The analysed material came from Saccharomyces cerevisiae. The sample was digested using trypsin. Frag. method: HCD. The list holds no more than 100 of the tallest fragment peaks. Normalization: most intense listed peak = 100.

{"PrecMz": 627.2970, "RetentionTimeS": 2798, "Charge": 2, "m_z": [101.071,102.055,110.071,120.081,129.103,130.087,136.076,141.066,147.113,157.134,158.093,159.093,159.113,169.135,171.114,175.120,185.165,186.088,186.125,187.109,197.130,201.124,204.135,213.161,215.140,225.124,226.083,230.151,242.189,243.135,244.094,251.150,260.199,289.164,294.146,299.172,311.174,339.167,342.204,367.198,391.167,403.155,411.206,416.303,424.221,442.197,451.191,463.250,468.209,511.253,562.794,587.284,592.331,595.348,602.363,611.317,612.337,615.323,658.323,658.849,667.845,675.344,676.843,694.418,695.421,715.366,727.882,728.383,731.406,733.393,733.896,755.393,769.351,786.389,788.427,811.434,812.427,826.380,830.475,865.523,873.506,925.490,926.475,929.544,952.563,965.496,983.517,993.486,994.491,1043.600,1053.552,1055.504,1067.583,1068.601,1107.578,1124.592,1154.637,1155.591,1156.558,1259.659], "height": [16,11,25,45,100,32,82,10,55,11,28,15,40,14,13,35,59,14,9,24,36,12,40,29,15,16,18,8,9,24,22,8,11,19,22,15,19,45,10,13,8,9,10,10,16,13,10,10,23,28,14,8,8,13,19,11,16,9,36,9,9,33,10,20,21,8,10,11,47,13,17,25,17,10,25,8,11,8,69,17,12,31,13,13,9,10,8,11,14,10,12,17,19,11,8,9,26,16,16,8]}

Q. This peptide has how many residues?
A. Number of residues: 11.

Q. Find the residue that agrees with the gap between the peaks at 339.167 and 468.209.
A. Observed 129.042, residue mass 129.043, matched to glutamate (E).

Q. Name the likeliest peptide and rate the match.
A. [-17.0265]-QLNEQFSGYGK
Estimated probability: 99%

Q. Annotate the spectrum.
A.
147.113 → y1
204.135 → y2
367.198 → y3
424.221 → y4
511.253 → y5
658.323 → y6
786.389 → y7
225.124 → b2
339.167 → b3
468.209 → b4
129.103 → y1-H2O
130.087 → y1-NH3
186.125 → y2-H2O
187.109 → y2-NH3
769.351 → y7-NH3
197.130 → a2
311.174 → a3
101.071 → imm Q
102.055 → imm E
120.081 → imm F
136.076 → imm Y

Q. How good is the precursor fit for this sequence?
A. Calculation gives m/z 627.2935, hence an error of +5.6 ppm.